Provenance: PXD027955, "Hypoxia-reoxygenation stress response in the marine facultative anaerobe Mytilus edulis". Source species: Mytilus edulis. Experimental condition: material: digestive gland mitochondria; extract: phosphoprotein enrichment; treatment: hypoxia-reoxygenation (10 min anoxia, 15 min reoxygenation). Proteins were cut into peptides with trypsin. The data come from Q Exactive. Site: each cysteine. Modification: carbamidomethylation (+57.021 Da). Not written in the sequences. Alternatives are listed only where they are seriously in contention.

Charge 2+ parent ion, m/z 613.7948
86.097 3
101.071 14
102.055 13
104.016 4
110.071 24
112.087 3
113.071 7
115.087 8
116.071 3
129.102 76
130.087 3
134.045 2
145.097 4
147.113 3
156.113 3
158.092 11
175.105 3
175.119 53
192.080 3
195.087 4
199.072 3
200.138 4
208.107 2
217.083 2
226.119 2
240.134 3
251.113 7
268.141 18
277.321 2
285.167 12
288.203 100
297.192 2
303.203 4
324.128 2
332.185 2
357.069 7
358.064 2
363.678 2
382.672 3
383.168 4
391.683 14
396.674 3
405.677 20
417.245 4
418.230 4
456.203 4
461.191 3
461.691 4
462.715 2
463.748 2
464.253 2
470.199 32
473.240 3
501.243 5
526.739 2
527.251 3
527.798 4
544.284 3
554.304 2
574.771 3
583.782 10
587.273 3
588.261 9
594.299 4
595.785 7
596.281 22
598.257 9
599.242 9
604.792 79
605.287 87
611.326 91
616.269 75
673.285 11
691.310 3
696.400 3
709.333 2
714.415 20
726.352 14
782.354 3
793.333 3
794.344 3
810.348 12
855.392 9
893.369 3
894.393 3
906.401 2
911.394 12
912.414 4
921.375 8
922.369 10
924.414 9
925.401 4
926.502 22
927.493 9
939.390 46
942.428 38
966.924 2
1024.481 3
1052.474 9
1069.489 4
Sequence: QRSEDGHEIR, 99%
Modified residues: none
Elemental formula: C48H79N19O19
Calculated monoisotopic mass: 1225.5800 Da
Mass error: -4.0 ppm
Matched intensity: 72%
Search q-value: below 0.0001
Neutral mass: 1225.575 Da
Stretches of unproven order: Q1-R2
Assigned peaks: 86.10 is imm. L/I | 101.07 is a1 | 102.06 is imm. E | 110.07 is imm. H | 112.09 is imm. R-NH3 | 158.09 is y1-NH3 | 175.12 is y1 | 195.09 is internal-GH | 199.07 is internal-SE-H2O | 217.08 is internal-SE | 268.14 is b2-NH3 | 285.17 is b2 | 288.20 is y2 | 324.13 is internal-GHE | 363.68 is y6++ | 396.67 is b7-H2O++ | 405.68 is b7++ | 417.25 is y3 | 461.19 is b8-H2O++ | 461.69 is b8-NH3++ | 462.72 is y8-H2O++ | 470.20 is b8++ | 501.24 is b4 | 526.74 is b9++ | 554.30 is y4 | 594.30 is y5-NH3 | 598.26 is b5-H2O | 599.24 is b5-NH3 | 604.79 is p-H2O++ | 605.29 is p-NH3++ | 611.33 is y5 | 616.27 is b5 | 673.29 is b6 | 726.35 is y6 | 782.35 is a7 | 810.35 is b7 | 855.39 is y7 | 911.39 is a8 | 921.38 is b8-H2O | 922.37 is b8-NH3 | 924.41 is y8-H2O | 925.40 is y8-NH3 | 939.39 is b8 | 942.43 is y8 | 1024.48 is a9 | 1052.47 is b9